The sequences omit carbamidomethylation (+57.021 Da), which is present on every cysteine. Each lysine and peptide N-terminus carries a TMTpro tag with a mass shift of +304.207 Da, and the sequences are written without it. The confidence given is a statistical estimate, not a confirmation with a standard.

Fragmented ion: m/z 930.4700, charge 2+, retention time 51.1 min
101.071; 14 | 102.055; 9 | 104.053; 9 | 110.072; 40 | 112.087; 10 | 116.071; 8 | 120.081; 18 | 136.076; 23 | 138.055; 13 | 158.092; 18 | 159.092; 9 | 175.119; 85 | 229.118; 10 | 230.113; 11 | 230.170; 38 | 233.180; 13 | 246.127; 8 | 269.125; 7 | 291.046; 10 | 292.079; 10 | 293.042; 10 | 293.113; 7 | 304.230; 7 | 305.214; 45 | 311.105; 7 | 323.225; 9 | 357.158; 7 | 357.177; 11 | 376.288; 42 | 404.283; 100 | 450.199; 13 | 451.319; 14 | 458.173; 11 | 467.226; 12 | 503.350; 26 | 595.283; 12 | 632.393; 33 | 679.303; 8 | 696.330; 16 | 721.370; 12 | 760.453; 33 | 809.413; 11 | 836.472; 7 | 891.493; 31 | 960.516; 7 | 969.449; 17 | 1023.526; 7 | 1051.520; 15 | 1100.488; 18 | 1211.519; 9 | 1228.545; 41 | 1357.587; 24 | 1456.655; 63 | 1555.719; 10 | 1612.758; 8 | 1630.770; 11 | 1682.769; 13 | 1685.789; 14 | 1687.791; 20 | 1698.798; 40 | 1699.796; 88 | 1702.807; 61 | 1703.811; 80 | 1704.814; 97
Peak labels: 175.119 is y1; 467.226 is y3; 595.283 is y4; 696.330 is y5; 809.413 is y6; 969.449 is y7; 1100.488 is y8; 1228.545 is y9; 1357.587 is y10; 679.303 is y10 2+; 1456.655 is y11; 404.283 is b1; 503.350 is b2; 632.393 is b3; 760.453 is b4; 891.493 is b5; 1051.520 is b6; 158.092 is y1-NH3; 450.199 is y3-NH3; 1211.519 is y9-NH3; 376.288 is a1; 1023.526 is a6; 229.118 is int. VE; 230.113 is int. TQ; 292.079 is int. MC; 293.113 is int. YE; 357.177 is int. VEQ; 101.071 is imm(Q); 102.055 is imm(E); 104.053 is imm(M); 112.087 is imm(R-NH3); 136.076 is imm(Y); 305.214 is intact tag
Putative peptide: VVEQMCITQYER
Assignment confidence: high
Chemical formula: C73[13C]7H131N19[15N]2O25S2
Monoisotopic mass: 1858.9242 Da
Mass error: +0.7 ppm
Explained intensity: 53%
Protein: Major prion protein (PRNP, P04156)
Organism: Homo sapiens
Observed mass: 1858.925 Da

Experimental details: Sample: Homo sapiens. Sample details: strain: PC3; fraction: 7. Proteins were cut into peptides with trypsin. Instrument = Q Exactive; fragmentation = HCD.